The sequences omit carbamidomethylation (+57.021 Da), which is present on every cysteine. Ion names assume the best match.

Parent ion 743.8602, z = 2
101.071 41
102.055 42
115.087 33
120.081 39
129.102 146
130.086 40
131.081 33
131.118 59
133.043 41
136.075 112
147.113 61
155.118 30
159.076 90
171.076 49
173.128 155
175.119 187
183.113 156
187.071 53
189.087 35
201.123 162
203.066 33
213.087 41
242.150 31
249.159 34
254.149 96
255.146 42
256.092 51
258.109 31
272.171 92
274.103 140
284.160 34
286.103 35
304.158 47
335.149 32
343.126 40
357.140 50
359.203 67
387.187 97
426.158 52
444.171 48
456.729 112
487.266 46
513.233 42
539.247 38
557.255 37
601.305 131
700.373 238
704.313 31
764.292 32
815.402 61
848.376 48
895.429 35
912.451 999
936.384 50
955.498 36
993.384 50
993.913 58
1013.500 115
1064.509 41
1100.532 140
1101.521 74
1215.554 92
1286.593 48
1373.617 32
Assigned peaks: {"175.119": "y1 +R", "272.171": "y2 +P", "359.203": "y3 +S", "487.266": "y4 +Q", "601.305": "y5 +N", "700.373": "y6 +V", "815.402": "y7 +D", "912.451": "y8 +P", "456.729": "y8(2+)", "1013.500": "y9 +T", "1100.532": "y10 +S", "1286.593": "y12 +AD", "1373.617": "y13 +S", "201.123": "b2 +LS", "387.187": "b4 +AD", "1215.554": "b12", "255.146": "y2-NH3", "895.429": "y8-NH3", "183.113": "b2-H2O", "254.149": "b3-H2O", "557.255": "b6-H2O", "173.128": "a2", "131.081": "int SA-CO", "159.076": "int SA", "171.076": "int ST-H2O", "187.071": "int AD", "189.087": "int ST", "203.066": "int DS", "213.087": "int PD", "256.092": "int SAD-H2O", "274.103": "int SAD", "101.071": "Q immonium"}
Shortlist:
* LSADSTPDVNQSPR - confident
Mods: none; Bonds covered: 12 of 13; Species: Homo sapiens; Neutral mass: 1485.706 Da; Residues the ladder does not order: A3-D4

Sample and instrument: Species of origin: Homo sapiens. Fragmentation type: HCD.